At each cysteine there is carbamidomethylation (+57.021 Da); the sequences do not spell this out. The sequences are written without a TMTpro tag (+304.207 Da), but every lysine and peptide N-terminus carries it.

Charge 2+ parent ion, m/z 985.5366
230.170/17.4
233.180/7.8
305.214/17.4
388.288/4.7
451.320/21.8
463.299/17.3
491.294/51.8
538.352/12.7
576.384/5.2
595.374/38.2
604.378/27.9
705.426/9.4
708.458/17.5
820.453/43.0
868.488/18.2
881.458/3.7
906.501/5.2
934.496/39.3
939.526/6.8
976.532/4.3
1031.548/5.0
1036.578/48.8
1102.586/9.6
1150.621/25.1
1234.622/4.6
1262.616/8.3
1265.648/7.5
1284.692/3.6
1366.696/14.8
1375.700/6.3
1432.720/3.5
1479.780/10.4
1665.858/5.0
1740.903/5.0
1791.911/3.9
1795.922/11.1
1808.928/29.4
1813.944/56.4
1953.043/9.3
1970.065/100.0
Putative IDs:
1. WITDNPACLGSK | 99%
Chemical formula: C75[13C]14H142N18[15N]4O25S; Intensity explained: 79%; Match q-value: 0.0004; Protein: Mannose-6-phosphate isomerase (MPI, A0A9F5MWP2); Location: 24-35
Ions assigned: [(451.320, "y1"), (538.352, "y2"), (595.374, "y3"), (708.458, "y4"), (868.488, "y5"), (939.526, "y6"), (1036.578, "y7"), (1150.621, "y8"), (1265.648, "y9"), (1366.696, "y10"), (1479.780, "y11"), (491.294, "b1"), (604.378, "b2"), (705.426, "b3"), (820.453, "b4"), (934.496, "b5"), (1031.548, "b6"), (1102.586, "b7"), (1262.616, "b8"), (1375.700, "b9"), (1432.720, "b10"), (463.299, "a1"), (576.384, "a2"), (906.501, "a5"), (1234.622, "a8"), (976.532, "precursor-H2O++"), (1970.065, "precursor"), (305.214, "tag ion")]

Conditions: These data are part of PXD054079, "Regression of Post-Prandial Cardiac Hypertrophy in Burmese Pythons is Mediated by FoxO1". Source organism: Python bivittatus. The sample: material: heart ventricle tissue; mixed: pooled feeding timepoints (TMT multiplex). Proteins were cut into peptides with trypsin. Acquisition was done on Q Exactive HF-X. Note that fragments of known charge are reported as if singly charged.